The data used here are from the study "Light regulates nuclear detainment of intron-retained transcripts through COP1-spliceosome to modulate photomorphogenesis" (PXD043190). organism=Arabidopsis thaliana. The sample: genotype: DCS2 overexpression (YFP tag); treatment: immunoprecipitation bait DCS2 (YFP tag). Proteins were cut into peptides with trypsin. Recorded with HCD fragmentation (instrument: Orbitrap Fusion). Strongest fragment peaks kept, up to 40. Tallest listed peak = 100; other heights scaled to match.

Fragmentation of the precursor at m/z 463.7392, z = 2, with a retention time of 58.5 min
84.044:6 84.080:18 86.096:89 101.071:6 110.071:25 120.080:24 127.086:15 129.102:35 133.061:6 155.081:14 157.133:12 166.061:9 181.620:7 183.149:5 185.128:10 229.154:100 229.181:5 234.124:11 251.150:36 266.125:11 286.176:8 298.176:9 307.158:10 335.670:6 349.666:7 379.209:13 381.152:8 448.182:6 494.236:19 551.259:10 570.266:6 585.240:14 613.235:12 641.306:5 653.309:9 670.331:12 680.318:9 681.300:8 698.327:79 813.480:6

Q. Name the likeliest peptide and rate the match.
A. LHQDFGPL 0.98

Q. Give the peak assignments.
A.
229.15  y2+
86.10  imm L/I
698.33  b6+
251.15  b2+
110.07  imm H
120.08  imm F
494.24  b4+
127.09  int. GP-CO
155.08  int. GP
379.21  b3+
670.33  a6+
266.13  int. HQ
680.32  b6-H2O+
286.18  y3+
681.30  b6-NH3+
381.15  int. HQD
349.67  b6++
448.18  int. QDFG
84.04  imm Q-NH3
101.07  imm Q
641.31  b5+

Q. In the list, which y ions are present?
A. y2 and y3.